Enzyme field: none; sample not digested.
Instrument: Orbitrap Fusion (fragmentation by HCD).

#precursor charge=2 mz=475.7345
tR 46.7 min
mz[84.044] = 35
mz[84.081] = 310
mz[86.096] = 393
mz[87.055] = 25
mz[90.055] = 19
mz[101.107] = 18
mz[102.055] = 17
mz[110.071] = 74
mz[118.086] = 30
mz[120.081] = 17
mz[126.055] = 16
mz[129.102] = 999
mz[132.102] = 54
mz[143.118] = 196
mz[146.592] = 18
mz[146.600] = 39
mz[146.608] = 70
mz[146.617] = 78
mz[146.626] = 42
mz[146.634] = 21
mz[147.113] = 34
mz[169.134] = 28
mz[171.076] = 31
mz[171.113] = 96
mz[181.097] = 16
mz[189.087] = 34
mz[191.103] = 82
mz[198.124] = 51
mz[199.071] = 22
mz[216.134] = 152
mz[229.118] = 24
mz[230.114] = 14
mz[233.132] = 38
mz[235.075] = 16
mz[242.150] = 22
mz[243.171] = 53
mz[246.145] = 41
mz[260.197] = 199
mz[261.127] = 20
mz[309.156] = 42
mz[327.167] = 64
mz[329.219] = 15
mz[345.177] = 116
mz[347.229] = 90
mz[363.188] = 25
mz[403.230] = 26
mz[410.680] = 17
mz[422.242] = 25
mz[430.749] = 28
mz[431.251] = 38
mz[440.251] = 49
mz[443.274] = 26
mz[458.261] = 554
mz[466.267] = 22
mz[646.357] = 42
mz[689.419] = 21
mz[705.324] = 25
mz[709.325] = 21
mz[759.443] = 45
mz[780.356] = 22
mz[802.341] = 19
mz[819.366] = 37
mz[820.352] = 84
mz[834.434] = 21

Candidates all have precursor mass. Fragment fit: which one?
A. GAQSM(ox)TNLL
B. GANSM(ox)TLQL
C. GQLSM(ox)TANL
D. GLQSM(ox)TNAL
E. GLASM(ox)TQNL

E, GLASM(ox)TQNL. b and y ions that find a matching peak: 2 for A, 2 for B, 4 for C, 4 for D and 8 for E.

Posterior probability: 95%
Fragment annotation: y1 132.102, y2 246.145, y6 709.325, y7 780.356, b2 171.113, b3 242.150, b7 705.324, b8 819.366, y2-NH3 229.118, b8-NH3 802.341, a2 143.118, imm(Q-NH3) 84.044, imm(L/I) 86.096, imm(N) 87.055